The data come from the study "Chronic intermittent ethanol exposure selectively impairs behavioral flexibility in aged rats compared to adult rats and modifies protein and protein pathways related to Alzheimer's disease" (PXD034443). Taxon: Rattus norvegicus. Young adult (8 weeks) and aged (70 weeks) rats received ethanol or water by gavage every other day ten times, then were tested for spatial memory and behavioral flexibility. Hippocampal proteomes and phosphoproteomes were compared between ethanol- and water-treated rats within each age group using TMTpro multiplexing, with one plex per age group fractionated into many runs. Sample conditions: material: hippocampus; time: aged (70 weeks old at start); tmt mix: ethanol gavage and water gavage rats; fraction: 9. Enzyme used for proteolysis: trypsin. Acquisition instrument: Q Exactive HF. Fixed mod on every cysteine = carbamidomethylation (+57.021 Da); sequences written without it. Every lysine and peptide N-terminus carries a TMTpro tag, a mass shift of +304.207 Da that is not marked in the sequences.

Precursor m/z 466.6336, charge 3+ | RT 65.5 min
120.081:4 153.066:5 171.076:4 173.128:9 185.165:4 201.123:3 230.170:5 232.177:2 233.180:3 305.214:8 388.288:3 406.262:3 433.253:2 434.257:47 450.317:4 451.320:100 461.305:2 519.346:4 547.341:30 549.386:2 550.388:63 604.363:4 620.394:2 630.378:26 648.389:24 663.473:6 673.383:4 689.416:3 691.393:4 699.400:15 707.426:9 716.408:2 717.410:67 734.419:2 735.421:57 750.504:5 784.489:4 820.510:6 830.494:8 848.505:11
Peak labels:
y1 +K: 451.320
y2 +V: 550.388
y3 +L: 663.473
y4 +S: 750.504
b1 +E: 434.257
b2 +L: 547.341
b3 +T: 648.389
b4 +S: 735.421
b5 +L: 848.505
b3-H2O: 630.378
b4-H2O: 717.410
b5-H2O: 830.494
a1: 406.262
a2: 519.346
a3: 620.394
a4: 707.426
a5: 820.510
int. SL-CO: 173.128
int. SL: 201.123
intact tag: 305.214
Leading candidate: ELTSLVK
Confidence in the match: very high, 99%
Mods: only the fixed ones | Elemental formula: C51[13C]14H114N10[15N]4O18 | Calculated monoisotopic mass: 1396.8787 Da | Precursor mass error: +0.2 ppm | Matched intensity: 87% | Measured neutral mass: 1396.879 Da | Order taken from the database: none